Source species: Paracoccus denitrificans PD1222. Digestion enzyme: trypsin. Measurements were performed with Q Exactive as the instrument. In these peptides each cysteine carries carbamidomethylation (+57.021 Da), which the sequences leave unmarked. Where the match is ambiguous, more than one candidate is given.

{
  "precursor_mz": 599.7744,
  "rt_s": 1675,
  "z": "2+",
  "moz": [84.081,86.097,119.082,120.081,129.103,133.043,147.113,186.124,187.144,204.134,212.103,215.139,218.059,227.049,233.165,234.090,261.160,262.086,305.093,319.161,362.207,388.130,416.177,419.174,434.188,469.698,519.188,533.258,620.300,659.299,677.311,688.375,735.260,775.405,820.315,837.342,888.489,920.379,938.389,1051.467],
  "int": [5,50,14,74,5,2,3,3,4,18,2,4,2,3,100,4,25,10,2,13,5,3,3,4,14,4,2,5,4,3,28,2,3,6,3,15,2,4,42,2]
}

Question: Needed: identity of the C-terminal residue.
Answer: K, that is, lysine.

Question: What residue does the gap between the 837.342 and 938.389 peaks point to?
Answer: The residue mass of threonine (T) is 101.048, which matches the gap of 101.047.

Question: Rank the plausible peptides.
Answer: FITCGSVDDGK 99%

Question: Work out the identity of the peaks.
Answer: 84.081 imm(K-NH3), 86.097 imm(L/I), 120.081 imm(F), 129.103 y1-H2O, 133.043 imm(C(cam)), 147.113 y1, 186.124 y2-H2O, 187.144 int(IT-CO), 204.134 y2, 215.139 int(IT), 218.059 int(CG), 233.165 a2, 234.090 int(TC-CO), 261.160 b2, 262.086 int(TC), 305.093 int(CGS), 319.161 y3, 362.207 b3, 416.177 y4-H2O, 419.174 y8^2, 434.188 y4, 469.698 y9^2, 533.258 y5, 659.299 y7-H2O, 677.311 y7, 820.315 y8-NH3, 837.342 y8, 920.379 y9-H2O, 938.389 y9, 1051.467 y10

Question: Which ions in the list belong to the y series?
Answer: y1, y2, y3, y4, y5, y7, y8, y9 and y10.

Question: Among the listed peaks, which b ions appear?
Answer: b2 and b3.